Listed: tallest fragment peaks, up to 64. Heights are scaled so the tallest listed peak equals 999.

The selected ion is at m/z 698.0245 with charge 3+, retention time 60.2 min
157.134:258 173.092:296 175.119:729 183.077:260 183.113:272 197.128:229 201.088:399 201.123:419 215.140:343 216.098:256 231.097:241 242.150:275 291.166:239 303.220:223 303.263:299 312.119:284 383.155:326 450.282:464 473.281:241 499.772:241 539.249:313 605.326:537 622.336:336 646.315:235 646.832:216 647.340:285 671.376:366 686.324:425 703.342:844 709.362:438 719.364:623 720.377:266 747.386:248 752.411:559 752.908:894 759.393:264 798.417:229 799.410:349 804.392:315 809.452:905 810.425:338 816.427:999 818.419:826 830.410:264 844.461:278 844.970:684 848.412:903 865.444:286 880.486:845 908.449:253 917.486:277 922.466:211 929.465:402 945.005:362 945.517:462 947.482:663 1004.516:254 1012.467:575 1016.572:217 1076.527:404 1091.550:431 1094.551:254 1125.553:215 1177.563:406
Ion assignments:
291.166,y3 +GSK
605.326,y7
719.364,y8 +N
848.412,y9 +E
947.482,y10 +V
1076.527,y11 +E
1177.563,y12 +T
703.342,b6
816.427,b7 +L
830.410,y9-H2O
929.465,y10-H2O
539.249,b5-NH3
798.417,b7-H2O
499.772,b9-H2O++
First choice: QK[+56.0262]GADFLVTEVENGGSLGSK
Reliability: tentative, 40%

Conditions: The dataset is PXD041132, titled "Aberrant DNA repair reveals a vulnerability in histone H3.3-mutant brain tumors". The analysed material came from Homo sapiens. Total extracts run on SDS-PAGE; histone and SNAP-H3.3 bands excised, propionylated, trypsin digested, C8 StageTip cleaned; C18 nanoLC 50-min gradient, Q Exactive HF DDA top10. The digest was prepared with trypsin. Spectra were recorded on Q Exactive HF using HCD fragmentation.